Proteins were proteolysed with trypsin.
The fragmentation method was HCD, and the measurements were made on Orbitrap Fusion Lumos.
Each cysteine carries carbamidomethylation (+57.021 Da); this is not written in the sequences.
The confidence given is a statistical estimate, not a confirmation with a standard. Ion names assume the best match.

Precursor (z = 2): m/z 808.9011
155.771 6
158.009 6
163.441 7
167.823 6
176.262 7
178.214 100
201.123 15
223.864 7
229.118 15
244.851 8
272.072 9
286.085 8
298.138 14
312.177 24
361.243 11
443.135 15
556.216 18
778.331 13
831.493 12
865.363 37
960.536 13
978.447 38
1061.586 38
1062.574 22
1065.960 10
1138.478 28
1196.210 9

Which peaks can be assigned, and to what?
mz,ion
361.243,y3
831.493,y6
960.536,y7
1061.586,y8
272.072,b2
443.135,b4
556.216,b5

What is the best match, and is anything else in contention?
[-17.0265]-QCGNLTEDLK[+114.0429]TIK [high]
Probable second peptide in the scan: DLSYCLSGMYDHR/2 at m/z 808.85, with b2 229.118, y2 312.177, y6 778.331, y7 865.363, y8 978.447, y9 1138.478